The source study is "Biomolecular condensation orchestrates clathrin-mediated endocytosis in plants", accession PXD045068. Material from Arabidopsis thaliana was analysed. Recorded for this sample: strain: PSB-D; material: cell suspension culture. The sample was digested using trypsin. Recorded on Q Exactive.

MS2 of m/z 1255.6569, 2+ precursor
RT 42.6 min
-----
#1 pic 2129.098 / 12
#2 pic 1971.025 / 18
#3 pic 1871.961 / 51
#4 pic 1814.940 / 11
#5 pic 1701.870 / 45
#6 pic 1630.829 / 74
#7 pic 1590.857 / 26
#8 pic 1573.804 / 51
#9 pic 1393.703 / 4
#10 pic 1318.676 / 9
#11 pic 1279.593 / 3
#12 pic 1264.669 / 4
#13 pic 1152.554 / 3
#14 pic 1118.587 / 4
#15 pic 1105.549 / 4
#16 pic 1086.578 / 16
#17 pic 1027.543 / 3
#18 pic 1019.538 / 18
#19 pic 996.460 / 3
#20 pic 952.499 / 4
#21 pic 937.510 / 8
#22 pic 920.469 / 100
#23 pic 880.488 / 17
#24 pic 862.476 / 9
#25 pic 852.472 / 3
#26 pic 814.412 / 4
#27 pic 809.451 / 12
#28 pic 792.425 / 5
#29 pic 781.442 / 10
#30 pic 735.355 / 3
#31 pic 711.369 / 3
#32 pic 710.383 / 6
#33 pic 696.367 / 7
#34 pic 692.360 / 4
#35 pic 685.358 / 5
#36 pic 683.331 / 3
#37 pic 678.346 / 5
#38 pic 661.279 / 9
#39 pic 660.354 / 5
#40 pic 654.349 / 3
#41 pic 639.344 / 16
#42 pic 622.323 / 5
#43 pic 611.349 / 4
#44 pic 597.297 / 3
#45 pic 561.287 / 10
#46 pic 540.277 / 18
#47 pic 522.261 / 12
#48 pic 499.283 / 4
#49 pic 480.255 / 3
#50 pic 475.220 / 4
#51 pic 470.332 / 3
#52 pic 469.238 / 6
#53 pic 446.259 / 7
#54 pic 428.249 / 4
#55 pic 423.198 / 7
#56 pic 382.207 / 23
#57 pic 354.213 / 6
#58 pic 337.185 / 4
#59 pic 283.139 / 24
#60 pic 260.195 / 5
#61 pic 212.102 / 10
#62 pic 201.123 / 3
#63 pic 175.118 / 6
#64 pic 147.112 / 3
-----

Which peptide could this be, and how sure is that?
PNAVSAVGLAGPGTAEVVPYVDADLK
Est. probability: 0.99
Competing matches: none in contention

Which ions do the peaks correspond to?
147.112: y1 | 260.195: y2 | 446.259: y4 | 561.287: y5 | 660.354: y6 | 920.469: y8 | 1019.538: y9 | 1318.676: y12 | 1573.804: y15 | 1630.829: y16 | 1701.870: y17 | 1814.940: y18 | 1871.961: y19 | 1971.025: y20 | 2129.098: y22 | 212.102: b2 | 283.139: b3 | 382.207: b4 | 469.238: b5 | 540.277: b6 | 639.344: b7 | 696.367: b8 | 809.451: b9 | 880.488: b10 | 937.510: b11 | 1590.857: b18 | 428.249: y4-18 | 522.261: b6-18 | 622.323: b7-17 | 678.346: b8-18 | 792.425: b9-17 | 862.476: b10-18 | 354.213: a4 | 611.349: a7 | 475.220: internal PYVD | 661.279: internal PYVDAD

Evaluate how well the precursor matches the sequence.
Error -2.9 ppm vs. calculated m/z 1255.6605.